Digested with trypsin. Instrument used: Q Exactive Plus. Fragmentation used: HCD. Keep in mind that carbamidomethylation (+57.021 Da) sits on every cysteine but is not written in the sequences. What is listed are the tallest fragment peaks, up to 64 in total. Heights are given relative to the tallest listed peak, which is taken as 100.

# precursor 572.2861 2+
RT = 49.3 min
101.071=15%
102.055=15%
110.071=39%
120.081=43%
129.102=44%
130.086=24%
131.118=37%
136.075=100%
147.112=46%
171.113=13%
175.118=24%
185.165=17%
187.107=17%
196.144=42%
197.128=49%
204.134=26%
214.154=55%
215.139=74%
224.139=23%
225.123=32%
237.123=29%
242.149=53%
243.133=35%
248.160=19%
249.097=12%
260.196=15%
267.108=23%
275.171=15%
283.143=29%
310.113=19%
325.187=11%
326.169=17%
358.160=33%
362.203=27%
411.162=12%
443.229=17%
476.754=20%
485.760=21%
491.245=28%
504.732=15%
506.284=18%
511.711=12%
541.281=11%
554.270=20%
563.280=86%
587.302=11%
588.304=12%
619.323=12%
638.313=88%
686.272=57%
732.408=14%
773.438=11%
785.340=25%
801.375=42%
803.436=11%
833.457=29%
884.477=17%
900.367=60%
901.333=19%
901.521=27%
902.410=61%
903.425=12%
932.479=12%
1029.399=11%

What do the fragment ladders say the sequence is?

The precursor ion (m/z 572.2861, charge 2+) has a neutral mass of 1142.558 Da.

y series | from C-terminus | start H2O + H+ (19.018):
y1 147.112: +128.094 = K
y2 248.160: +101.048 = T
y3 362.203: +114.043 = N
y4 491.245: +129.042 = E
y5 638.313: +147.068 = F
y6 801.375: +163.062 = Y
From the end of the y ladder to the whole peptide (MH+): 342.19 = a gap that could be R + W

Reading, N- to C-terminus: [342.19]YFENTK (unresolved stretches are given as masses).

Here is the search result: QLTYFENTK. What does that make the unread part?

- QLT: calculated 342.190, observed 342.19
Total: 1142.561 Da calculated, 1142.558 Da from the precursor.

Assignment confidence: 99%
Peak labels:
101.071  a1
102.055  imm E
120.081  imm F
129.102  y1-H2O
130.086  y1-NH3
136.075  imm Y
147.112  y1
197.128  int(LT-H2O)
214.154  a2
215.139  int(LT)
224.139  b2-H2O
225.123  b2-NH3
237.123  y4-H2O²⁺
242.149  b2
248.160  y2
325.187  b3-H2O
326.169  b3-NH3
362.203  y3
491.245  y4
563.280  p-H2O²⁺
638.313  y5
801.375  y6